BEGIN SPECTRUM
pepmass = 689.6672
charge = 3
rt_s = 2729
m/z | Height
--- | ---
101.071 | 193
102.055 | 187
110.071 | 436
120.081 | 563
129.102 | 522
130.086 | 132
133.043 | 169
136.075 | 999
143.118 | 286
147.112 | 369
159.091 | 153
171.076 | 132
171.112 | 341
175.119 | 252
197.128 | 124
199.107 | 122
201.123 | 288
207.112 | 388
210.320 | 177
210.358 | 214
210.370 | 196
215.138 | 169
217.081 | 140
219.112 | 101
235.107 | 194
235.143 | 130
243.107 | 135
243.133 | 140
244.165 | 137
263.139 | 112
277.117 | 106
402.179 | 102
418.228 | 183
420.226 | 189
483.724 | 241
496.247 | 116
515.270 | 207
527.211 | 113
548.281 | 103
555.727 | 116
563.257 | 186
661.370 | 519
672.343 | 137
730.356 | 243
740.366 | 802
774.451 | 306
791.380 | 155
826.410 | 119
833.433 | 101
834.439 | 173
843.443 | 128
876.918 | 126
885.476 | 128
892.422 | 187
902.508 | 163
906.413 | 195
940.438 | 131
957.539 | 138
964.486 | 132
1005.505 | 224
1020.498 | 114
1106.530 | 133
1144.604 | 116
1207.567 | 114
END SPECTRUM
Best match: KFIEVMSEYNTTQTGYR 0.90
Chemical formula: C91H139N23O30S | Matched intensity: 21%
Matched peaks: immonium Q at 101.071 | immonium E at 102.055 | immonium F at 120.081 | immonium Y at 136.075 | y1 at 175.119 | b7 2+ at 418.228 | y4 at 496.247 | y7 at 826.410 | y8 at 940.438 | b8 at 964.486

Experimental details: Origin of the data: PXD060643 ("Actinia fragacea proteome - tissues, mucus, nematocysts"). Sample from Actinia fragacea. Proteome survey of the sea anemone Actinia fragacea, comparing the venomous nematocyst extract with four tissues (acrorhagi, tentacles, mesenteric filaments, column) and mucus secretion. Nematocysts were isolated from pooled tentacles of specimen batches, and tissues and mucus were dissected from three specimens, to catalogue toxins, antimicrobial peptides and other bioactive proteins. Recorded for this sample: material: nematocysts; extract: SDT buffer protein extract, trypsin digest. Proteolytic enzyme: trypsin. The mass spectrometer used for acquisition was Q Exactive HF.